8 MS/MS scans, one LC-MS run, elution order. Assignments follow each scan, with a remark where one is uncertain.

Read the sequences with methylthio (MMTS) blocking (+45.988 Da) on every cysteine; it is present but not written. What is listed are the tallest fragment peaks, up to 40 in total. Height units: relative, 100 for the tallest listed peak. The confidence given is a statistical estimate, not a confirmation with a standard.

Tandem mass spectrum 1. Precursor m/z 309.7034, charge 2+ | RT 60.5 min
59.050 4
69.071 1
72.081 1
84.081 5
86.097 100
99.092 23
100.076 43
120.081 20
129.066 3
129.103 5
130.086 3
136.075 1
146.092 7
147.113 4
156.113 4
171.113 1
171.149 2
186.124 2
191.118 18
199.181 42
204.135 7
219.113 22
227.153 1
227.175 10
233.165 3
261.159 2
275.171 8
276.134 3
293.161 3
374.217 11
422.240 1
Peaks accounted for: no assignments
Best match: no peptide assigned
Precursor neutral mass: 617.392 Da

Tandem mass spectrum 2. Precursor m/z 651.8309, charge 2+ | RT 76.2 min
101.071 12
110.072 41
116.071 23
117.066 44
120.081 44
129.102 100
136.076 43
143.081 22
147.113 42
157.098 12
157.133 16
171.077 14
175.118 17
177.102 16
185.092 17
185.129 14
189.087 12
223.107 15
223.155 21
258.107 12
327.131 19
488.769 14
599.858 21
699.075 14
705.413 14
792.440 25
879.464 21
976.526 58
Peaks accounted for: 129.102 = y1-H2O; 976.526 = y10; 147.113 = y1; 792.440 = y8; 879.464 = y9; 327.131 = b4; 705.413 = y7; 488.769 = y10^2+; 101.071 = immonium Q
Best match: [Gln->pyro-Glu]-QAGSPSSTVSSLAK [fairly confident]
Formula: C54H91N15O22 | Error: +0.7 ppm | Taxon: Saccharomyces cerevisiae | Precursor neutral mass: 1301.647 Da

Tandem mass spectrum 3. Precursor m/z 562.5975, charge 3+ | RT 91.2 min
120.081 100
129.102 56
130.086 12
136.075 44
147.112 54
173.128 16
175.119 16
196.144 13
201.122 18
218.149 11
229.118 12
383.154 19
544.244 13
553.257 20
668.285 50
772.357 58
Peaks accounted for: 120.081 = immonium F; 772.357 = b7; 129.102 = y1-H2O; 147.112 = y1; 668.285 = y6; 136.075 = immonium Y; 553.257 = y5; 201.122 = y2-NH3; 544.244 = b5; 130.086 = y1-NH3; 229.118 = int(LD); 218.149 = y2
Best match: NRADSLDFVDGYDAK [fairly confident]
Formula: C72H108N20O27 | Error: +0.8 ppm | Taxon: Saccharomyces cerevisiae | Precursor neutral mass: 1684.771 Da

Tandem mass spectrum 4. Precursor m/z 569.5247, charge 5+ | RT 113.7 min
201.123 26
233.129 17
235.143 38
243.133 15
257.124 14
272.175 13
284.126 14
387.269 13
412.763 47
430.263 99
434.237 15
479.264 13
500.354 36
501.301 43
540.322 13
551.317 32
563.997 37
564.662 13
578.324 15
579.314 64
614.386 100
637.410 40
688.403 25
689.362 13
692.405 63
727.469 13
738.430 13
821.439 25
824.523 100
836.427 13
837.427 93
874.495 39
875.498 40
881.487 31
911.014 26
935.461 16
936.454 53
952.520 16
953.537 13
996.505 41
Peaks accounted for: no assignments
Best match: no reliable match
Precursor neutral mass: 2842.587 Da

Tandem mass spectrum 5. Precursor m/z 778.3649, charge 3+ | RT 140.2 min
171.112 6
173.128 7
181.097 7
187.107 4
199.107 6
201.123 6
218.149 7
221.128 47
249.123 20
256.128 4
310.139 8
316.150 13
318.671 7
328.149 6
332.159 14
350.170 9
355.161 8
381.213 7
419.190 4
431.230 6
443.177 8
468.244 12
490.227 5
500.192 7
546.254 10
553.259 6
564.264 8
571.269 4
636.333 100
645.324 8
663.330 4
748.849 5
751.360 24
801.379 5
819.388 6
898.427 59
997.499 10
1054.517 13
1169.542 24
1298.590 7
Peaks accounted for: no assignments
Best match: none found
Precursor neutral mass: 2332.073 Da

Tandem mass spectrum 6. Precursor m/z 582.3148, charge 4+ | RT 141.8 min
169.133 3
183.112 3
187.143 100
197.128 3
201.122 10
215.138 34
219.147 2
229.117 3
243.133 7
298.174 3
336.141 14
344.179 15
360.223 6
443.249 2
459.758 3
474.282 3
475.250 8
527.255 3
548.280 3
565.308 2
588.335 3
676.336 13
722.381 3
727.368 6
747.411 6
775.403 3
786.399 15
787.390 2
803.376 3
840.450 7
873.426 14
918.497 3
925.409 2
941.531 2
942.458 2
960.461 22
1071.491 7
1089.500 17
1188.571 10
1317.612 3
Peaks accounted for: 676.336 = b5; 840.450 = y7; 727.368 = y6; 747.411 = a6; 775.403 = b6; 548.280 = b4; 527.255 = y4
Best match: LRDYQVQGLNWLISLHENK [fairly confident]
Formula: C105H164N30O30 | Error: +3.1 ppm | Taxon: Saccharomyces cerevisiae | Precursor neutral mass: 2325.230 Da

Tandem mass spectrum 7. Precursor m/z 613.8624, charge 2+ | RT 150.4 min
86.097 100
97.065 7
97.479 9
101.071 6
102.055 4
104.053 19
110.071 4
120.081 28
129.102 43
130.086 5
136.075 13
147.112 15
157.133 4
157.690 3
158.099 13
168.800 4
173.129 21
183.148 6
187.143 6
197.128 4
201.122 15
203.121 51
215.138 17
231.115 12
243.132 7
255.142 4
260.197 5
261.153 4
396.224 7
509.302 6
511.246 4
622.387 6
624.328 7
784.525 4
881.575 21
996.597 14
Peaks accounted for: 86.097 = immonium L/I; 203.121 = a2; 129.102 = y1-H2O; 881.575 = y8; 104.053 = immonium M; 147.112 = y1; 996.597 = y9; 231.115 = b2; 396.224 = int(PLNA); 622.387 = int(PLNAII); 509.302 = int(PLNAI); 260.197 = y2; 130.086 = y1-NH3; 784.525 = y7
Best match: MVDPLNAIILK [fairly confident]
Formula: C56H99N13O15S | Error: -0.1 ppm | Taxon: Saccharomyces cerevisiae | Precursor neutral mass: 1225.710 Da

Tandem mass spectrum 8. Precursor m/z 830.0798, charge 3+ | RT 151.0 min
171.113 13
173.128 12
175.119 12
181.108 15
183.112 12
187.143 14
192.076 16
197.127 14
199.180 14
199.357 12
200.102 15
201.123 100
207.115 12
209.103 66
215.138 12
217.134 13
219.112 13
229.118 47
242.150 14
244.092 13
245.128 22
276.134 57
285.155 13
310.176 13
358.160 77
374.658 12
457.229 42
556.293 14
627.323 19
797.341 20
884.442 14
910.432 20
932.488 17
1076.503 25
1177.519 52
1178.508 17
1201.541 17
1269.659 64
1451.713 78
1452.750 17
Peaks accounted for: no assignments
Best match: unidentified
Precursor neutral mass: 2487.218 Da

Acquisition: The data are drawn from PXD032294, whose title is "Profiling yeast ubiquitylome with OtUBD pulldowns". The sample analysed here came from Saccharomyces cerevisiae. Sample conditions: material: whole cell lysate, affinity pulldown eluate; medium: YPD; time: mid-exponential phase. Cleaved with trypsin. Which instrument? Q Exactive.